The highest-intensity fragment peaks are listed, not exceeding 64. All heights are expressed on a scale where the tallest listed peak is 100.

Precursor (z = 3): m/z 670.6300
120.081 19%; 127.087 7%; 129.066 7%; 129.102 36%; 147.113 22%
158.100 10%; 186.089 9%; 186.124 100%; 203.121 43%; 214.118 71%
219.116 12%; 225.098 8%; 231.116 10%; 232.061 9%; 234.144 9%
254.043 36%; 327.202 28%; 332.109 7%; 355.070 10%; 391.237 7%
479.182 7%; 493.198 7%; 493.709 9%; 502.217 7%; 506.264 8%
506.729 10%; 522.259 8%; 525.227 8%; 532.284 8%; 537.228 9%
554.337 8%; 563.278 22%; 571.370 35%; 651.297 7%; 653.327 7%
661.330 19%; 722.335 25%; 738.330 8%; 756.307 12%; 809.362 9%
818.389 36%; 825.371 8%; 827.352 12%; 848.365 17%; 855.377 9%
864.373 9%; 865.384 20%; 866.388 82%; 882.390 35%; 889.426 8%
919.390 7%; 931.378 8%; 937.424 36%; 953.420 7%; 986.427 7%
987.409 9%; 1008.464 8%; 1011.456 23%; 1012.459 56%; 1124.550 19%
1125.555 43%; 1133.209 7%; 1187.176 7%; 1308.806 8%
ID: M(ox)VMSHSQGGAAAGSSEDLMK (confidence 50%) or MVM(ox)SHSQGGAAAGSSEDLMK (confidence 50%)
The site of the modification is ambiguous.
Observed mass: 2008.868 Da
Ion assignments for the first candidate: 129.102 is y1-18; 147.113 is y1; 214.118 is internal AAA; 219.116 is a2; 332.109 is internal SED; 391.237 is y3; 493.198 is b10-17^2; 506.264 is y4; 537.228 is b11^2; 722.335 is y6; 809.362 is y7; 866.388 is y8; 882.390 is y18^2; 931.378 is b9; 937.424 is y9; 1008.464 is y10

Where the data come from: Sample origin: Homo sapiens. Tandem mass spectra were obtained by HCD.